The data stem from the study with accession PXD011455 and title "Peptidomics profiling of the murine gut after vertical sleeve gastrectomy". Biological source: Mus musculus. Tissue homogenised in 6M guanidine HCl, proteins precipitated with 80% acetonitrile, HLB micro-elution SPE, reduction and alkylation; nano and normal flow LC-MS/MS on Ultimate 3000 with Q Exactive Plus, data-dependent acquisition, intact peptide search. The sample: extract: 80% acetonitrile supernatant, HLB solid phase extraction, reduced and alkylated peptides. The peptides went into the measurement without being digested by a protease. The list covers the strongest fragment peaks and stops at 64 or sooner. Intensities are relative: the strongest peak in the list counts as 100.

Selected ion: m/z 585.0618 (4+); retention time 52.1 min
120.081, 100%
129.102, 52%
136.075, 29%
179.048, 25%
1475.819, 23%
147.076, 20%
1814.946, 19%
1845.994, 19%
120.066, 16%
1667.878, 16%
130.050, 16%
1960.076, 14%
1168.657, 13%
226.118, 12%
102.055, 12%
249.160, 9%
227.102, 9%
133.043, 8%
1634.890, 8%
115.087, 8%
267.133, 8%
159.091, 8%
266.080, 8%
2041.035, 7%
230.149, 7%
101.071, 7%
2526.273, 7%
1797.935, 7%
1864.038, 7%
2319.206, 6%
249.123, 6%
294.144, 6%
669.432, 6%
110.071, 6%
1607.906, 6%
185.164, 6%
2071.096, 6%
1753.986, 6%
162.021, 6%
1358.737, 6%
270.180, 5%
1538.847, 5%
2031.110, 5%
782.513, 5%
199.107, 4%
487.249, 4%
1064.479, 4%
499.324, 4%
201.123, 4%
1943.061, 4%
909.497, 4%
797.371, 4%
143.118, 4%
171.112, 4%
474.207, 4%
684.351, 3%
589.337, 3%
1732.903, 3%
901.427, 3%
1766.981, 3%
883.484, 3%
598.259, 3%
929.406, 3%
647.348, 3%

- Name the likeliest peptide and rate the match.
  TKGLVLGIYAKDKDDDLPQFT
Certainty: very strong

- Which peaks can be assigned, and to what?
  y1+ 120.066, y2+ 267.133, y18+++ 684.351, b2+ 230.149, b5+ 499.324, b7+ 669.432, b8+ 782.513, b16+ 1732.903, b17+ 1845.994, b18+ 1943.061, b19+ 2071.096, y1-H2O+ 102.055, y2-H2O+ 249.123, GLV internal 270.180, KDKD internal 487.249, imm(Q) 101.071, imm(F) 120.081, imm(Y) 136.075

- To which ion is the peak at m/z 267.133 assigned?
  m/z 267.133 is due to y2+, that is, the last 2 residues (FT), charge 1+.

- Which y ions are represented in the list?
  y1, y2 and y18.

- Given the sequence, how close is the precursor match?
  Computed m/z 585.0639, giving -3.5 ppm error.

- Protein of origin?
  Cytosol aminopeptidase (Lap3, Q9CPY7), residues 33 to 53.